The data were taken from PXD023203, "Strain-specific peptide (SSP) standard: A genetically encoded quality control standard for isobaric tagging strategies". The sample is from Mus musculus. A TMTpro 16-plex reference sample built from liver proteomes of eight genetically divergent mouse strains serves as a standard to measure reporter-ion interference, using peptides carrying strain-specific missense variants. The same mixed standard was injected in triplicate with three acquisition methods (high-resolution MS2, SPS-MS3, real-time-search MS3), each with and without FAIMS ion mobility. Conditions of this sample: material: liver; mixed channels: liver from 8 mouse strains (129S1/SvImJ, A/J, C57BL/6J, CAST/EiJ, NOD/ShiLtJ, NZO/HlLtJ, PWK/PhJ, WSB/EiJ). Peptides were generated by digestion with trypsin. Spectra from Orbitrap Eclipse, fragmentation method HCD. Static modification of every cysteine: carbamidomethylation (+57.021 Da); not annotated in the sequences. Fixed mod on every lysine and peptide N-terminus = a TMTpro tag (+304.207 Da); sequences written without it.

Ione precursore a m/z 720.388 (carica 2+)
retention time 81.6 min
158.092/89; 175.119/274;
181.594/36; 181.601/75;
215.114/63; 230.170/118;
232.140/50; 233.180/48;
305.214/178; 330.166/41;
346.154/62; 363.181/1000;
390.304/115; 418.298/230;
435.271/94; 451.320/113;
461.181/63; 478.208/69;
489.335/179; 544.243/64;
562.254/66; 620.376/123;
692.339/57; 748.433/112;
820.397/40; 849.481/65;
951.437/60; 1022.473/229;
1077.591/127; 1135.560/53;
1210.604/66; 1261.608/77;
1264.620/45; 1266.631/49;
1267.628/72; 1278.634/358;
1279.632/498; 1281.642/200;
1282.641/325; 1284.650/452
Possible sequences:
- IAMQTLDMGR, probability 99%
Modified residues: only the fixed ones
Formula: C54[13C]7H107N15[15N]2O18S2
Monoisotopic mass: 1438.7597 Da
Share of listed intensity explained: 53%
Bonds covered: 9 of 9
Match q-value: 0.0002
From protein: Short-chain specific acyl-CoA dehydrogenase, mitochondrial (Acads, Q07417)
Location: 263-272
Species: Mus musculus
Precursor neutral mass: 1438.761 Da
Fragment annotation: 158.092 -> y1-NH3; 175.119 -> y1; 215.114 -> y2-NH3; 232.140 -> y2; 305.214 -> cleaved tag; 330.166 -> int TLD; 346.154 -> y3-NH3; 363.181 -> y3; 390.304 -> a1; 418.298 -> b1; 461.181 -> y4-NH3; 478.208 -> y4; 489.335 -> b2; 620.376 -> b3; 692.339 -> y6; 748.433 -> b4; 820.397 -> y7; 849.481 -> b5; 951.437 -> y8; 1022.473 -> y9; 1077.591 -> b7